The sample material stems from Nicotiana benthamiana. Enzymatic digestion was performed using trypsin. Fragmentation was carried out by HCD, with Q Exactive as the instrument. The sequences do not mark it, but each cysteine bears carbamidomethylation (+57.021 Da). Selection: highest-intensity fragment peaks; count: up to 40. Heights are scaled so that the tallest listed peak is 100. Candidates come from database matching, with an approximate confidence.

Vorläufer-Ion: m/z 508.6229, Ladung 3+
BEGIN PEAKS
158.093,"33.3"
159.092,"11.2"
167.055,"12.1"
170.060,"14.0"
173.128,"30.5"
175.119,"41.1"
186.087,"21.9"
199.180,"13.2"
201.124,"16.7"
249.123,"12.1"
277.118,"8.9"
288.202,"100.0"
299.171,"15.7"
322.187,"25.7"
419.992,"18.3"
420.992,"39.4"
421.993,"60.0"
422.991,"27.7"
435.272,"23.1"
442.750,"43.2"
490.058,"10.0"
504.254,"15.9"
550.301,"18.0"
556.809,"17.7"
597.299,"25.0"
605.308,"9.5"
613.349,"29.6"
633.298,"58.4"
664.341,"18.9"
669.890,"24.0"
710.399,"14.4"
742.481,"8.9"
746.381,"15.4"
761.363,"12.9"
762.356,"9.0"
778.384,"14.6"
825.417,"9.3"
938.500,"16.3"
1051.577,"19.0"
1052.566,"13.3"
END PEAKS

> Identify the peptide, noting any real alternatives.
#1 NALLIDVRPEDLR (0.99)

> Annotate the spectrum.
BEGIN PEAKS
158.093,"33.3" a_2
159.092,"11.2" n/a
167.055,"12.1" n/a
170.060,"14.0" n/a
173.128,"30.5" n/a
175.119,"41.1" y_1
186.087,"21.9" b_2
199.180,"13.2" n/a
201.124,"16.7" n/a
249.123,"12.1" n/a
277.118,"8.9" n/a
288.202,"100.0" y_2
299.171,"15.7" b_3
322.187,"25.7" n/a
419.992,"18.3" n/a
420.992,"39.4" n/a
421.993,"60.0" n/a
422.991,"27.7" n/a
435.272,"23.1" n/a
442.750,"43.2" y_7^2+
490.058,"10.0" n/a
504.254,"15.9" n/a
550.301,"18.0" n/a
556.809,"17.7" y_9^2+
597.299,"25.0" n/a
605.308,"9.5" n/a
613.349,"29.6" y_10^2+
633.298,"58.4" n/a
664.341,"18.9" n/a
669.890,"24.0" y_11^2+
710.399,"14.4" n/a
742.481,"8.9" n/a
746.381,"15.4" n/a
761.363,"12.9" n/a
762.356,"9.0" n/a
778.384,"14.6" n/a
825.417,"9.3" n/a
938.500,"16.3" n/a
1051.577,"19.0" n/a
1052.566,"13.3" n/a
END PEAKS